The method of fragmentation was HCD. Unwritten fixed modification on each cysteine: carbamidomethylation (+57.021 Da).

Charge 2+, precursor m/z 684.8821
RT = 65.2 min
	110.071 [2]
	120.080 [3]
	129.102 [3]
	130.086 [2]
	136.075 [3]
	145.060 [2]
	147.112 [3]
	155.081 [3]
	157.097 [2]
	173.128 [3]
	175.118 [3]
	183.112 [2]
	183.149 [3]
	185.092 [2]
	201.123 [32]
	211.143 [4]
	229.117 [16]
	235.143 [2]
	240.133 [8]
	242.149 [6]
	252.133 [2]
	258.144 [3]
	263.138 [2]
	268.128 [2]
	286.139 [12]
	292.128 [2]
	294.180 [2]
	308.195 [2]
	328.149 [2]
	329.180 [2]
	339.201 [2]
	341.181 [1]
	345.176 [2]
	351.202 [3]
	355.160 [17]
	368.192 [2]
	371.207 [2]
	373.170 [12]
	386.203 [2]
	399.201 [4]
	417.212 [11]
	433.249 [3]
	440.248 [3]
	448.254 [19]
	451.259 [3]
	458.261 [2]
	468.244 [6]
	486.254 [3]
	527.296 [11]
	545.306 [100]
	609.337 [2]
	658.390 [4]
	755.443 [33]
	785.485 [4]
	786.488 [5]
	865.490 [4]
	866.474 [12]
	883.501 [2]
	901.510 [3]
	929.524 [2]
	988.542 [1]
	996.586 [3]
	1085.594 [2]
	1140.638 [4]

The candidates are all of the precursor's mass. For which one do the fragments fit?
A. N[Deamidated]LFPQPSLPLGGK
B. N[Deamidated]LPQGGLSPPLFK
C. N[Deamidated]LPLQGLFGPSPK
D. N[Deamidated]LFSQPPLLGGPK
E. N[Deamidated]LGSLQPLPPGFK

(E)
A count of matched b and y ions gives 3 for A, 5 for B, 3 for C, 3 for D and 14 for E.

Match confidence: firm, 99%
Annotated peaks: 545.31 = y5, 755.44 = y7, 201.12 = a2, 448.25 = y4, 355.16 = b4-H2O, 229.12 = b2, 286.14 = b3, 866.47 = y8-NH3, 373.17 = b4, 468.24 = b5-H2O, 242.15 = int(LQ), 211.14 = int(PL), 658.39 = y6, 1140.64 = y11, 399.20 = int(PPGF), 147.11 = y1, 129.10 = y1-H2O, 351.20 = y3, 258.14 = a3, 486.25 = b5, 183.15 = int(PL-CO), 996.59 = y9, 120.08 = Imm-F, 155.08 = int(PG), 294.18 = y2, 883.50 = y8, 252.13 = int(PPG), 339.20 = int(LQP), 329.18 = int(SLQ), 130.09 = y1-NH3, 268.13 = b3-H2O, 609.34 = int(PLPPGF), 458.26 = a5, 308.20 = int(PLP), 345.18 = a4, 386.20 = int(GSLQ), 145.06 = int(GS)